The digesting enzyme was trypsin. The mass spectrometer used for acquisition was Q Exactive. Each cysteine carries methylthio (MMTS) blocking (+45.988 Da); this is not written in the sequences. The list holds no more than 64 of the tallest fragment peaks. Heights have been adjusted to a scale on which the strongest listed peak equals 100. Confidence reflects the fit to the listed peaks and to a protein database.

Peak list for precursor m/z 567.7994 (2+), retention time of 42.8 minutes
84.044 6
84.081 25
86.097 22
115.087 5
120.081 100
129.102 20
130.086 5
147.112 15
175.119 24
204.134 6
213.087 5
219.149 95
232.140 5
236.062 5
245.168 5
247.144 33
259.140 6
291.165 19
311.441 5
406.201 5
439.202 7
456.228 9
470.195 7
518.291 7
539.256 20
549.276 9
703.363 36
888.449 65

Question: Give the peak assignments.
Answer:
120.08 → imm F
219.15 → a2
888.45 → y9
247.14 → b2
84.08 → imm K-NH3
86.10 → imm L/I
129.10 → y1-H2O
291.17 → y3
147.11 → y1
518.29 → y5
84.04 → imm Q-NH3
204.13 → y2
130.09 → y1-NH3

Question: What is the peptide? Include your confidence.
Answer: FVGQGQNISGK
P(correct): 99%

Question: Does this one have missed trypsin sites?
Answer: No missed sites.

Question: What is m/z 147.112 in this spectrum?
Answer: m/z 147.112 is due to y1, that is, the last residue (K), charge 1+.

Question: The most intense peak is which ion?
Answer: The peak at m/z 120.081 comes from imm F, that is, the immonium ion of phenylalanine.

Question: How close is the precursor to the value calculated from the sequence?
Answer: The deviation from the calculated m/z of 567.7987 is +1.2 ppm.